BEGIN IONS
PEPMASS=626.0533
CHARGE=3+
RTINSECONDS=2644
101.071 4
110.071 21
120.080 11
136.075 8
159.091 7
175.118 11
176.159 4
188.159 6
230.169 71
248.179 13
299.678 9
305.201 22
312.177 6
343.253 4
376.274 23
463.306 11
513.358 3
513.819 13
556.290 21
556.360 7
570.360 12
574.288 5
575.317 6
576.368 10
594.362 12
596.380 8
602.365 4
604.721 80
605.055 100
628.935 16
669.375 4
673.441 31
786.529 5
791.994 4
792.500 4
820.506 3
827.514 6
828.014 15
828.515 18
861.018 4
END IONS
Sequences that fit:
* [+229.1629]-M[+15.9949]QDIK[+229.1629]LPLSK[+229.1629] (good)
Formula: C76[13C]12H153N16[15N]3O22S; Error: -4.9 ppm; Cleavages seen: 5 of 9; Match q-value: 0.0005; Source protein: Structural maintenance of chromosomes protein 1A (Smc1a, Q9CU62); Location: 935-944; Taxon: Mus musculus; Stretches of unproven order: M1-D3, I4-K5, P7-L8
Peak assignments: 101.07 imm. Q; 230.17 tag ion; 376.27 y1; 463.31 y2; 556.29 b3-CH4SO; 602.37 b6 2+; 604.72 parent-CH4SO 3+; 605.06 parent-CH4SO 3+ isotope; 628.94 y7 2+; 669.38 b4-CH4SO; 673.44 y4; 786.53 y5

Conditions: Source organism: Mus musculus. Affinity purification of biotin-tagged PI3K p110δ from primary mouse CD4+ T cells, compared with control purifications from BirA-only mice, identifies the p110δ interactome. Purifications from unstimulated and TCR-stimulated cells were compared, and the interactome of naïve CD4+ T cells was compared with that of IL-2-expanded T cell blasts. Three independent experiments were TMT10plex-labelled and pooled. Experimental condition: material: CD4+ T cell blasts; extract: streptavidin affinity purification; mixed: p110δ-AviTag vs control pull-down, unstimulated vs TCR-stimulated. The digestion used trypsin. Tandem mass spectra were obtained on Q Exactive Plus by means of HCD fragmentation.